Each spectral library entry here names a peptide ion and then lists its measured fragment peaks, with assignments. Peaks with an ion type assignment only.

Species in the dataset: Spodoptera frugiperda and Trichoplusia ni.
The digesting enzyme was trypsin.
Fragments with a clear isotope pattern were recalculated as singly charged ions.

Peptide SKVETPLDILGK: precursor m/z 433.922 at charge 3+
129.102: 31 [y(1)-H2O], 147.113: 11 [y(1)], 204.135: 77 [y(2)], 216.134: 11 [b(2)], 317.218: 48 [y(3)],
326.170: 47 [internal PLD], 342.205: 12 [internal LDI], 378.235: 12 [y(7)++], 430.303: 16 [y(4)], 444.247: 13 [b(4)],
527.281: 25 [b(5)-H2O], 545.331: 100 [y(5)], 658.410: 18 [y(6)]
Assignment confidence: very strong, 99%

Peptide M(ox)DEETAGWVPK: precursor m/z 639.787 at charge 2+
129.102: 7 [y(1)-H2O], 130.086: 2 [y(1)-NH3], 147.113: 12 [y(1)], 159.091: 5 [imm W], 199.071: 7 [b(2)-CH4SO],
226.156: 12 [y(2)-H2O], 244.166: 100 [y(2)], 245.062: 2 [b(2)-H2O], 263.069: 21 [b(2)], 328.116: 3 [b(3)-CH4SO],
343.234: 11 [y(3)], 392.112: 12 [b(3)], 416.196: 2 [internal TAGW], 457.156: 2 [b(4)-CH4SO], 521.152: 2 [b(4)],
586.340: 2 [y(5)], 657.379: 3 [y(6)], 758.426: 12 [y(7)], 887.466: 9 [y(8)], 1016.513: 8 [y(9)],
1131.518: 2 [y(10)]
Assignment confidence: very strong, 99%

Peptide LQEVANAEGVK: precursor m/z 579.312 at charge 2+
129.102: 8 [y(1)-H2O], 147.113: 7 [y(1)], 214.156: 2 [a(2)], 225.124: 14 [b(2)-NH3], 242.150: 32 [b(2)],
246.182: 2 [y(2)], 258.110: 4 [internal QE], 303.204: 9 [y(3)], 371.194: 12 [b(3)], 432.248: 4 [y(4)],
503.281: 8 [y(5)], 617.328: 11 [y(6)], 688.362: 45 [y(7)], 787.441: 29 [y(8)], 898.463: 10 [y(9)-H2O],
916.475: 100 [y(9)], 1026.519: 23 [y(10)-H2O], 1027.509: 20 [y(10)-NH3]
Assignment confidence: very strong, 99%